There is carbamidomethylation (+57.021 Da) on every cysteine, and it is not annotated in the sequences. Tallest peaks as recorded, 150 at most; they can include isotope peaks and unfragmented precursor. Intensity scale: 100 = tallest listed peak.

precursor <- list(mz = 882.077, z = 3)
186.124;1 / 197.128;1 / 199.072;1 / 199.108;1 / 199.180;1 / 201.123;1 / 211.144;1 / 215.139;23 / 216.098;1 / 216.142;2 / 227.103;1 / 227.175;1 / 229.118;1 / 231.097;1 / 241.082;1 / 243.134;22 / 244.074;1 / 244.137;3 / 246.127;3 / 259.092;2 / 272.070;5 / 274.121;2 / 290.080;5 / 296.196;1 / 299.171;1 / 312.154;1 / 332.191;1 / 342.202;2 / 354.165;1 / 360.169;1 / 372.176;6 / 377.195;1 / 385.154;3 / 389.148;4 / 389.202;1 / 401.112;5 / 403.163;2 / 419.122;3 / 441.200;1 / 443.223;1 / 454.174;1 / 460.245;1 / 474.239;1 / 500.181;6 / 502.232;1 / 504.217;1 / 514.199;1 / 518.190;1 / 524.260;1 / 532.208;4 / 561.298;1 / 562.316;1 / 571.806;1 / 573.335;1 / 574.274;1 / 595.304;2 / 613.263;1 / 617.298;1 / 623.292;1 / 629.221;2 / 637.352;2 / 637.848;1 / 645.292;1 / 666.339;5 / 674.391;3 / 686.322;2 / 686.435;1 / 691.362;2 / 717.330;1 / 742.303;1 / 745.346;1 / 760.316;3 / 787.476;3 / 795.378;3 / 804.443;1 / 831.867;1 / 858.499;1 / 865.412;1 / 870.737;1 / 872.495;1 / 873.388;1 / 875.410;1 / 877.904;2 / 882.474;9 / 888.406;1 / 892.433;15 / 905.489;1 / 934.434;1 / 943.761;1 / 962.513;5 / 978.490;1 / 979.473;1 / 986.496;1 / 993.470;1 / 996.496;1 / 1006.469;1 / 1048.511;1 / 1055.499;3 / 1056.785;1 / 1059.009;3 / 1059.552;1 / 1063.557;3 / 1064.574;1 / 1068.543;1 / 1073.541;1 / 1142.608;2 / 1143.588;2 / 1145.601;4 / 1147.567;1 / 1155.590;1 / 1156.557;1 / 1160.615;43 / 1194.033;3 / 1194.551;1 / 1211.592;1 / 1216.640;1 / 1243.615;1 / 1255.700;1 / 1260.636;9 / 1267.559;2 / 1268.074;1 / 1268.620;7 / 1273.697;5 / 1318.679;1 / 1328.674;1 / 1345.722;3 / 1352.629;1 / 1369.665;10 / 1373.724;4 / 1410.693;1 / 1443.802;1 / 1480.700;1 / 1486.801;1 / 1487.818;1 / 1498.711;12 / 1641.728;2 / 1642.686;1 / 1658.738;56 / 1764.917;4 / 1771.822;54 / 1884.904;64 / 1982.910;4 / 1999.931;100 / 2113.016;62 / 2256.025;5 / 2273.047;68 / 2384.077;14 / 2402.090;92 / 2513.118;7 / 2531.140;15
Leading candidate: LEECLDLLCETGRYPEAAFMAR (near certain, 99%)
Formula: C113H178N30O37S3
Explained intensity: 80%
Bond coverage: 19 of 21
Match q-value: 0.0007
Species: Nematostella vectensis
Fragment assignments:
199.108  internal PE-CO
199.180  internal LL-CO
201.123  internal LD-CO
215.139  a2
216.142  a2 isotope
227.103  internal PE
227.175  internal LL
229.118  internal LD
231.097  internal ET
241.082  internal EE-H2O
243.134  b2
244.137  b2 isotope
246.127  internal CL-CO
259.092  internal EE
272.070  internal EC-H2O
274.121  internal CL
290.080  internal EC
342.202  internal LDL
354.165  b3-H2O
360.169  y3-NH3
372.176  b3
377.195  y3
385.154  internal ECL-H2O
389.148  internal CLD
401.112  internal EEC-H2O
403.163  internal ECL
419.122  internal EEC
502.232  internal CLDL
514.199  b4-H2O
518.190  internal ECLD
524.260  y4
532.208  b4
595.304  y5
617.298  a5
645.292  b5
666.339  y6
742.303  b6-H2O
760.316  b6
795.378  y7
875.410  y8-NH3
877.904  y15-NH3^2+
892.433  y8
1055.499  y9
1211.592  y10
1268.620  y11
1352.629  y12-NH3
1369.665  y12
1480.700  y13-H2O
1498.711  y13
1658.738  y14
1771.822  y15
1884.904  y16
1982.910  y17-NH3
1999.931  y17
2113.016  y18
2256.025  y19-NH3
2273.047  y19
2384.077  y20-H2O
2402.090  y20
2513.118  y21-H2O
2531.140  y21

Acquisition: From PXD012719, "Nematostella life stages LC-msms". This one is from Nematostella vectensis. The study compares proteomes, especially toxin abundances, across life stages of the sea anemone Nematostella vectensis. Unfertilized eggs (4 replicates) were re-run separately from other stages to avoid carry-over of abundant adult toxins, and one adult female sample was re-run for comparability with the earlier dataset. Protease: trypsin. Measurements were performed with Q Exactive as the instrument. Multiply charged fragments may be listed at their singly charged m/z, since the data were charge-deconvoluted.